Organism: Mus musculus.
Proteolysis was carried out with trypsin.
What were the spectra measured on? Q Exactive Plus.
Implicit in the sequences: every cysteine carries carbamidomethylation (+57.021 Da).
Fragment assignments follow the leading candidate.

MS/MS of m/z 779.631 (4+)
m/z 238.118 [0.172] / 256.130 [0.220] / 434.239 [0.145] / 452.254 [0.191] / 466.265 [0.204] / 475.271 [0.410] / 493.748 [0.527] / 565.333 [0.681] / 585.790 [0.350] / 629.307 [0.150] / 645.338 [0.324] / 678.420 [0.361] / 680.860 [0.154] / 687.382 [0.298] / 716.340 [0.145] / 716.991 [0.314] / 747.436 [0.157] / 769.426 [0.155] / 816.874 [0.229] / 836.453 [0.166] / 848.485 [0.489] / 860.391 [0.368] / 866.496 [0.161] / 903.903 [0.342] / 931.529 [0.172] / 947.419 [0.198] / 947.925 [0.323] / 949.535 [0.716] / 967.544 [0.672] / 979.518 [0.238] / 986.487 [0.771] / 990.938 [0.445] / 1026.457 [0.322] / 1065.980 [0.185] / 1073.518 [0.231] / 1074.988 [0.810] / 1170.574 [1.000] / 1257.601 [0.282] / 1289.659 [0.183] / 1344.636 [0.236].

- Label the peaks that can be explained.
  687.382	y6
986.487	y9
493.748	y9^2
1073.518	y10
1170.574	y11
585.790	y11^2
1257.601	y12
629.307	y12^2
1344.636	y13
716.340	y14^2
816.874	y16^2
860.391	y17^2
903.903	y18^2
947.419	y19^2
990.938	y20^2
1026.457	y21^2
1074.988	y22^2
716.991	y22^3
452.254	b5
565.333	b6
678.420	b7
866.496	b9
967.544	b10
1065.980	y22-18^2
434.239	b5-18
747.436	b8-18
848.485	b9-18
949.535	b10-18
238.118	int(PAS-18)
256.130	int(PAS)
947.925	y19^2+i

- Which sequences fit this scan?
  LPGPSLISTTPASSSSSNSSSPSPSDTSSHKK
Confidence in the match: 98%

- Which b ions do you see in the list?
  b5, b6, b7, b9 and b10.

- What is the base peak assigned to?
  m/z 1170.574: y11, the last 11 residues (PSPSDTSSHKK), charge 1+.